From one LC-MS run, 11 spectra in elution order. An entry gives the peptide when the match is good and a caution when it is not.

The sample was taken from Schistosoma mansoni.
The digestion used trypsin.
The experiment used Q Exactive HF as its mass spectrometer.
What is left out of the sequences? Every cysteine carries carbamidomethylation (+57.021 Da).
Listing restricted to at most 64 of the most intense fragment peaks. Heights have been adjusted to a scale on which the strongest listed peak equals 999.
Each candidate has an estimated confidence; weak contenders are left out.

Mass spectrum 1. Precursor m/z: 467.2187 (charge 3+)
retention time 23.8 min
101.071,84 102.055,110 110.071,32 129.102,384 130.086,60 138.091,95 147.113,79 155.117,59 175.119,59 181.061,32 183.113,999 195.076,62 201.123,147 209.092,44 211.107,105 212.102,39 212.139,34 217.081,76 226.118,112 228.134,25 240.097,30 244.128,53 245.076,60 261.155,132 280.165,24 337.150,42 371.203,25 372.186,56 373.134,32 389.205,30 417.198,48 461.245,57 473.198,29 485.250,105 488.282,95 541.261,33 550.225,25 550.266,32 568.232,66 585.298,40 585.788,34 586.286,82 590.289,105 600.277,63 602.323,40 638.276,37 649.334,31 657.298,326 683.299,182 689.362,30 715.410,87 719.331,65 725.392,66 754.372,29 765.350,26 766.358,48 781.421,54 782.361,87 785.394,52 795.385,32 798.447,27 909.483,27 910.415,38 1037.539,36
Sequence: HAETELEEAQSR
Certainty: 85%
Modified residues: none; Monoisotopic mass: 1398.6375 Da; Precursor mass error: -2.3 ppm; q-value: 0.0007; Order not fixed by the main ion series: H1-E5, A9-S11
Peak identities:
175.119: y1+
461.245: y4+
590.289: y5+
719.331: y6+
568.232: b5+
550.225: b5-H2O+
101.071: immonium Q
102.055: immonium E
110.071: immonium H

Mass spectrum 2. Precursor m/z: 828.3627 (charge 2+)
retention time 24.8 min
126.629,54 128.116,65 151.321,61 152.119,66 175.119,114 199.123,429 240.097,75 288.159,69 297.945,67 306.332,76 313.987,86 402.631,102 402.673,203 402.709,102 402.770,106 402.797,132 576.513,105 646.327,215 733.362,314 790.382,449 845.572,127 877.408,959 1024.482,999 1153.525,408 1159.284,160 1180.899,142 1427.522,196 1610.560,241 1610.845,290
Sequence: ASSEQEFSGSGANTQR
Certainty: 90%
Modified residues: none; Monoisotopic mass: 1654.7183 Da; Precursor mass error: -4.5 ppm; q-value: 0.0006; Species: Schistosoma mansoni; Order not fixed by the main ion series: A1-Q5, G11-Q15
Peak identities:
175.119: y1+
646.327: y6+
733.362: y7+
790.382: y8+
877.408: y9+
1024.482: y10+
1153.525: y11+

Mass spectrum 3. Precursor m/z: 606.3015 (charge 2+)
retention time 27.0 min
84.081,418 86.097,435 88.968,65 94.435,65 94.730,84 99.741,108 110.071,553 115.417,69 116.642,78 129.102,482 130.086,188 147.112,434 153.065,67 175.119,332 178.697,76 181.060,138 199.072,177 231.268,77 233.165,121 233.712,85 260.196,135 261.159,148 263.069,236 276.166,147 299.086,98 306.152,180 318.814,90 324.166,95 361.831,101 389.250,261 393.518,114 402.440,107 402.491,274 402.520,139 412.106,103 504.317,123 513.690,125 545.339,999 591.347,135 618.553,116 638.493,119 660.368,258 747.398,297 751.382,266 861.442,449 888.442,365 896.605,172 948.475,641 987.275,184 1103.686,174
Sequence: VSHHCSPFLK
Certainty: 99%
Modified residues: only the fixed ones; Monoisotopic mass: 1210.5917 Da; Precursor mass error: -2.7 ppm; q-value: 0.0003; Species: Schistosoma mansoni; Order not fixed by the main ion series: V1-H3, P7-F8
Peak identities:
147.112: y1+
260.196: y2+
504.317: y4+
591.347: y5+
751.382: y6+
888.442: y7+
324.166: b3+
129.102: y1-H2O+
130.086: y1-NH3+
306.152: b3-H2O+
84.081: immonium K-NH3
86.097: immonium L/I
110.071: immonium H

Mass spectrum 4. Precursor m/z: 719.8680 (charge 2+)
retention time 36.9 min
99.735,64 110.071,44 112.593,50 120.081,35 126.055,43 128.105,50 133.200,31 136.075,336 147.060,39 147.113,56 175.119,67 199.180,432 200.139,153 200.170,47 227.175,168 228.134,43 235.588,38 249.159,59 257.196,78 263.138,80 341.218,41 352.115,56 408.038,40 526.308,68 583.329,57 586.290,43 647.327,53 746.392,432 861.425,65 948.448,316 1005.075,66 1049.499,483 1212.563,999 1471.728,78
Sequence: IIYTSDYGHTIR
Certainty: 99%
Modified residues: none; Monoisotopic mass: 1437.7252 Da; Precursor mass error: -2.6 ppm; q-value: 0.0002; Order not fixed by the main ion series: H9-I11
Peak identities:
175.119: y1+
526.308: y4+
583.329: y5+
746.392: y6+
861.425: y7+
948.448: y8+
1049.499: y9+
1212.563: y10+
227.175: b2+
199.180: a2+
110.071: immonium H
136.075: immonium Y

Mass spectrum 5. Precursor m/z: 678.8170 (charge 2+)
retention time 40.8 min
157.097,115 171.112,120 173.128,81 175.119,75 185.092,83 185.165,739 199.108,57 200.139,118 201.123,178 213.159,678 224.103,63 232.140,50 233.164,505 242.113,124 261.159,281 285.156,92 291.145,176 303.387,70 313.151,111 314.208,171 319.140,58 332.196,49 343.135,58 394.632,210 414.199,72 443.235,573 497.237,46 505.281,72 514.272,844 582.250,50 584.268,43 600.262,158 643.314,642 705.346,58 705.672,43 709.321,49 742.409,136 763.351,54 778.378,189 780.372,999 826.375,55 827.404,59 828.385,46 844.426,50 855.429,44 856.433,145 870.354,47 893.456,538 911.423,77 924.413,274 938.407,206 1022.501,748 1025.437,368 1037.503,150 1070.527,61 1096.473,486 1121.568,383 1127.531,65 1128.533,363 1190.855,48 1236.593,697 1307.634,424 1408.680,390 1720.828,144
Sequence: FLASCSADMQVK
Certainty: 90%
Modified residues: only the fixed ones; Monoisotopic mass: 1355.6214 Da; Precursor mass error: -1.4 ppm; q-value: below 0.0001; Order not fixed by the main ion series: F1-L2, S6-D8, M9-K12
Peak identities:
505.281: y4+
778.378: y7+
938.407: y8+
1025.437: y9+
1096.473: y10+
261.159: b2+
332.196: b3+
233.164: a2+
Apparently also in the isolation window: IVTPSGATADVEIHEAPNGR, charge 3, m/z 678.68; its peaks: y1+ 175.119, b2+ 213.159, y2+ 232.140, b3+ 314.208, y4+ 443.235, y5+ 514.272, y6+ 643.314, y7+ 780.372, y8+ 893.456, y9+ 1022.501, y10+ 1121.568, y11+ 1236.593, y12+ 1307.634, y13+ 1408.680, y17+ 1720.828

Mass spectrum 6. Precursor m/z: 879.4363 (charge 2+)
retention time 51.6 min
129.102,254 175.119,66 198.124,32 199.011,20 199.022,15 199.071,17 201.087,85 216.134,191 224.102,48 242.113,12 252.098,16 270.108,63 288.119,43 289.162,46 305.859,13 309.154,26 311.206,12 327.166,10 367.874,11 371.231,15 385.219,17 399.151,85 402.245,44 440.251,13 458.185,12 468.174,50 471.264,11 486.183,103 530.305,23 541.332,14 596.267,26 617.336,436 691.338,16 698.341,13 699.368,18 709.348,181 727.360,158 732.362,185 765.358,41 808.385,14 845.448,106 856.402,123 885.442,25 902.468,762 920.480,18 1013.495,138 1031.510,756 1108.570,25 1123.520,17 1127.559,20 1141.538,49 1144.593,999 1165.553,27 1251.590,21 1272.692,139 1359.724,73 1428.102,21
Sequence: (-17.03)-QSAESKLEGLDSQLNR
Certainty: 99%
Modified residues: cyclisation to pyroglutamate on the N-terminus; Monoisotopic mass: 1756.8592 Da; Precursor mass error: -0.6 ppm; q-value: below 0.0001; Order not fixed by the main ion series: Q1-S2
Peak identities:
175.119: y1+
289.162: y2+
402.245: y3+
530.305: y4+
617.336: y5+
732.362: y6+
845.448: y7+
902.468: y8+
1031.510: y9+
1144.593: y10+
1272.692: y11+
1359.724: y12+
199.071: b2+
270.108: b3+
399.151: b4+
486.183: b5+
727.360: b7+
856.402: b8+
1141.538: b11+
385.219: y3-NH3+
885.442: y8-NH3+
1013.495: y9-H2O+
1127.559: y10-NH3+
252.098: b3-H2O+
468.174: b5-H2O+
596.267: b6-H2O+
709.348: b7-H2O+
1123.520: b11-H2O+
242.113: a3+
458.185: a5+
699.368: a7+
198.124: int(SK-H2O)
201.087: int(AE)
216.134: int(SK)
288.119: int(SAE)
371.231: int(KLE)

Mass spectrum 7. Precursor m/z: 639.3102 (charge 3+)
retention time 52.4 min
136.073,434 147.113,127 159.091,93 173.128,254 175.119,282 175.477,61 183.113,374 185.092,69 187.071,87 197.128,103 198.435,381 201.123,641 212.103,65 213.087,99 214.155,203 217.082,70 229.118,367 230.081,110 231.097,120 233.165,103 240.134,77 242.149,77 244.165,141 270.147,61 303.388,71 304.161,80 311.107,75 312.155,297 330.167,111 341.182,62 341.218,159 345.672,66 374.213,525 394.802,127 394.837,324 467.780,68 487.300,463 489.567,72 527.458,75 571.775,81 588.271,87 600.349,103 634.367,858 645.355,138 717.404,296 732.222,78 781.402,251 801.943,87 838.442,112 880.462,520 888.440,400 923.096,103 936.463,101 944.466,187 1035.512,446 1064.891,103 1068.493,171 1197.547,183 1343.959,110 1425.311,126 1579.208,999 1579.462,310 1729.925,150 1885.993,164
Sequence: VTEVQTDAQYM(+15.99)FLAQR
Certainty: 99%
Modified residues: oxidation on M11; Monoisotopic mass: 1914.9146 Da; Precursor mass error: -3.0 ppm; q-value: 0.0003; Species: Schistosoma mansoni; Order not fixed by the main ion series: V1-T2, V4-Q9, A14-Q15
Peak identities:
175.119: y1+
374.213: y3+
487.300: y4+
634.367: y5+
781.402: y6+
944.466: y7+
201.123: b2+
330.167: b3+
717.404: y6-CH4SO+
880.462: y7-CH4SO+
183.113: b2-H2O+
312.155: b3-H2O+
173.128: a2+
136.073: immonium Y

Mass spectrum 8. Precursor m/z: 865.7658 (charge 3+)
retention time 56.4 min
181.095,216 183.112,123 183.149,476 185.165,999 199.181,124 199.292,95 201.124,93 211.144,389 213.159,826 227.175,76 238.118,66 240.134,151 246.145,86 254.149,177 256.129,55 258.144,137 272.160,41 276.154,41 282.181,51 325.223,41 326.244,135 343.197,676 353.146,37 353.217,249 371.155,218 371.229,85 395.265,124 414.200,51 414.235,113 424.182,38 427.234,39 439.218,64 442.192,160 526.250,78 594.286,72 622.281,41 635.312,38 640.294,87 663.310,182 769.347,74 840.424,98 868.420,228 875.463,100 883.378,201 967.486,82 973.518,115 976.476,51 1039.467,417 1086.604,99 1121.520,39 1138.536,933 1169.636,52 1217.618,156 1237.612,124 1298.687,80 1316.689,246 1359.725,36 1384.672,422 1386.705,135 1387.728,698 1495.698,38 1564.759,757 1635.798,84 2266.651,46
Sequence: APNEEVSLTNRVFFNPKDFNEK
Certainty: 90%
Modified residues: none; Monoisotopic mass: 2594.2765 Da; Precursor mass error: -0.4 ppm; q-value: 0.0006; Species: Schistosoma mansoni; Order not fixed by the main ion series: A1-V6, S7-L8, T9-R11, V12-F13, F14-N15, P16-N20, E21-K22
Peak identities:
276.154: y2+
439.218: y7++
1138.536: y9+
1384.672: y11+
640.294: b6+
840.424: b8+
258.144: y2-H2O+
1121.520: y9-NH3+
622.281: b6-H2O+

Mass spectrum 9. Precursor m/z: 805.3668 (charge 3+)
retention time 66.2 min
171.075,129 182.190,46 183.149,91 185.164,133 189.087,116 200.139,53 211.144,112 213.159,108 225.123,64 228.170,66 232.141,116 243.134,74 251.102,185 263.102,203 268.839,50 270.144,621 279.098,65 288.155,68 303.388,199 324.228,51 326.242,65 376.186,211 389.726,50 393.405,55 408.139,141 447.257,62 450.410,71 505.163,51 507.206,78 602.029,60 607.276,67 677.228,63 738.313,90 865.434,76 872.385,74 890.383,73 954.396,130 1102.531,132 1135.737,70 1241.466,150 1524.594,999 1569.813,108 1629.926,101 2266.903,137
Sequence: STVIFDVKPWGDDTDMAEMEK
Certainty: 90%
Modified residues: none; Monoisotopic mass: 2413.0818 Da; Precursor mass error: -1.3 ppm; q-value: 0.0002; Species: Schistosoma mansoni; Order not fixed by the main ion series: S1-T2, I4-K8, P9-W10, G11-D13, T14-D15, A17-K21
Peak identities:
607.276: y5+
738.313: y6+
954.396: y8+
1241.466: y11+
1524.594: y13+
189.087: b2+
288.155: b3+
171.075: b2-H2O+
270.144: b3-H2O+
185.164: int(VI-CO)
213.159: int(VI)
228.170: int(VK)
263.102: int(FD)
376.186: int(IFD)
Apparently also in the isolation window: DYEVVIEGLDEDGR, charge 2, m/z 804.87; its peaks: y2+ 232.141, b2+ 279.098, b3+ 408.139, b4+ 507.206, y8+ 890.383, y10+ 1102.531

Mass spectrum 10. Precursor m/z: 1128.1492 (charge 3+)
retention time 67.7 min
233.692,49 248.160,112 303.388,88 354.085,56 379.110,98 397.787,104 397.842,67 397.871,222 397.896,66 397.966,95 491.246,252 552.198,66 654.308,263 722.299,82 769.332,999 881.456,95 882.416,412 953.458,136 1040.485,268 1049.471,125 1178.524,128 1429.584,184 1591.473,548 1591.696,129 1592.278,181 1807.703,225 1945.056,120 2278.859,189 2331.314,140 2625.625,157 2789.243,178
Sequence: VESGEYDGLVEVANICAM(+15.99)CNDSAIDYNETK
Certainty: 90%
Modified residues: oxidation on M18; Monoisotopic mass: 3381.4323 Da; Precursor mass error: -1.9 ppm; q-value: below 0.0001; Order not fixed by the main ion series: V1-V10, V12-I15, C16-M18, C19-D21, N27-E28, T29-K30
Peak identities:
248.160: y2+
491.246: y4+
654.308: y5+
769.332: y6+
882.416: y7+
953.458: y8+
1040.485: y9+
1429.584: y12+
1807.703: y15+
1049.471: b10+
1178.524: b11+
379.110: int(CAM(+15.99))

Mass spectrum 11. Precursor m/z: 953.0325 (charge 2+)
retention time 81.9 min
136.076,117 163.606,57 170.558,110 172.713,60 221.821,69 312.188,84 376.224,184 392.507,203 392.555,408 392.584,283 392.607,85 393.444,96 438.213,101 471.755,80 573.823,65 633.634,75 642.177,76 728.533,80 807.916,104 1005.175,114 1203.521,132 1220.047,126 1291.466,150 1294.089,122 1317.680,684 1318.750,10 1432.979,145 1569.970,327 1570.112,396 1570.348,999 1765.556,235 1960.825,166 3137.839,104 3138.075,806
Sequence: VLYVIPFSMGPIGSPLSK
Certainty: 60%
Peak identities:
1317.680: y13+
376.224: b3+
136.076: immonium Y